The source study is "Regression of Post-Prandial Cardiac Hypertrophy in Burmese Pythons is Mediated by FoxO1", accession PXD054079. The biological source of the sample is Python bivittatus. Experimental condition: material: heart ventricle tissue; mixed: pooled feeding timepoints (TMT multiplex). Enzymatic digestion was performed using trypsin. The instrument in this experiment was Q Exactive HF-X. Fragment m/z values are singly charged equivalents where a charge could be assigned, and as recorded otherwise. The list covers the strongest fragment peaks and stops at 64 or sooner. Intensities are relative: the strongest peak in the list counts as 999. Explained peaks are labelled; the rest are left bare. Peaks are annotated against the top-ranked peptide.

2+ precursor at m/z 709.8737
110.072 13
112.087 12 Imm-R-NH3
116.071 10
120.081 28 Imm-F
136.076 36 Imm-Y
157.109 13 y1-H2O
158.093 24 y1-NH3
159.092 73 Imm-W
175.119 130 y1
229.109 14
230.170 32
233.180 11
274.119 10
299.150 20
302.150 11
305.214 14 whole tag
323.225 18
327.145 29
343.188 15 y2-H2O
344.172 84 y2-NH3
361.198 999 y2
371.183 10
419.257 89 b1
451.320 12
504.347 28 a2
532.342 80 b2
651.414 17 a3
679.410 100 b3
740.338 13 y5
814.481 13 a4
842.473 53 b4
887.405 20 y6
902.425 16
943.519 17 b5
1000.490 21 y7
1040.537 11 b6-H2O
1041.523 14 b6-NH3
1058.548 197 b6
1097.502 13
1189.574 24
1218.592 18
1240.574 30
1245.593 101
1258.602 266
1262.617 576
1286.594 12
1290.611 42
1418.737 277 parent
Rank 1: [TMTpro]-NLFYTDWR, confident
PTMs: a TMTpro tag on the N-terminus | Molecular formula: C61[13C]7H96N14[15N]2O17 | Theoretical neutral mass: 1417.7315 Da | Error: +1.0 ppm | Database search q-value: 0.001 | Protein: Nidogen-1 (NID1, A0A9F2R418) | Taxon: Python bivittatus